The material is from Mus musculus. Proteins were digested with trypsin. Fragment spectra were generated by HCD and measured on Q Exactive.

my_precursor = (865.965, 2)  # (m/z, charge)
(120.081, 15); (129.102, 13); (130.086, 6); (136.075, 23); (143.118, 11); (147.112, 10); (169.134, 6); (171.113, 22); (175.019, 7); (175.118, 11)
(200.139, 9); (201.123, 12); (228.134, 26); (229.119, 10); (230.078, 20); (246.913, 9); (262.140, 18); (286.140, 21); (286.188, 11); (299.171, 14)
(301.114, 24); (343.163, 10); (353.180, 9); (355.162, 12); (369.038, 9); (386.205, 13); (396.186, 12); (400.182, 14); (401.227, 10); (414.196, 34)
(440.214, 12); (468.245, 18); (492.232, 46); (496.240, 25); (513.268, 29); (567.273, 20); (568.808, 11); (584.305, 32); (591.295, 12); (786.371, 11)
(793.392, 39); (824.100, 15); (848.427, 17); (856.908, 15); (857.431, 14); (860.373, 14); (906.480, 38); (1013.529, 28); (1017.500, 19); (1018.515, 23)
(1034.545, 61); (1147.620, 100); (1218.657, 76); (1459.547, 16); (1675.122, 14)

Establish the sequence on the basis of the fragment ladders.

Given a precursor m/z of 865.965 and a charge of 2+, the neutral mass equals 1729.915 Da.

From the C-terminus, the y series, with water plus one proton (19.018) as its origin:
y1 147.112: +128.094 = K
y2 262.140: +115.028 = D
y4 492.232: +230.092 = maybe E + T, or M + V; order not shown
y5 591.295: +99.063 = V
y7 793.392: +202.097 = maybe A + M, or T + T; order not shown
y8 906.480: +113.088 = L/I
y9 1034.545: +128.065 = Q
y10 1147.620: +113.075 = L/I
y11 1218.657: +71.037 = A
From the final y ion to the full peptide (MH+): 512.27 = an unread stretch

b series, N-terminal end first, starting from the mass of a proton (1.007):
b2 171.113: +170.106 = maybe A + V, or G + L/I; order not shown
b3 286.140: +115.027 = D
b4 400.182: +114.042 = N
b5 513.268: +113.086 = L/I
b6 584.305: +71.037 = A

From these steps alone: [170.106 Da]DNLALQL[202.097 Da]V[230.092 Da]DK. Mass does not tell L from I, so L stands for either.

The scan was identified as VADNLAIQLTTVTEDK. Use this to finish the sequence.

VA accounts for the 170.106 gap (calc. 170.106).
TT accounts for the 202.097 gap (calc. 202.095).
TE accounts for the 230.092 gap (calc. 230.090).
The peptide's calculated mass is 1729.910 Da.

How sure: 99%
Ions assigned: 129.102 y1-H2O; 130.086 y1-NH3; 143.118 a2; 147.112 y1; 171.113 b2; 200.139 internal NL-CO; 201.123 internal TV; 228.134 internal NL; 230.078 internal DN; 262.140 y2; 286.140 b3; 299.171 internal NLA; 301.114 internal ADN; 343.163 internal DNL; 400.182 b4; 414.196 internal ADNL; 492.232 y4; 496.240 b5-NH3; 513.268 b5; 567.273 b6-NH3; 584.305 b6; 591.295 y5; 793.392 y7; 906.480 y8; 1017.500 y9-NH3; 1034.545 y9; 1147.620 y10; 1218.657 y11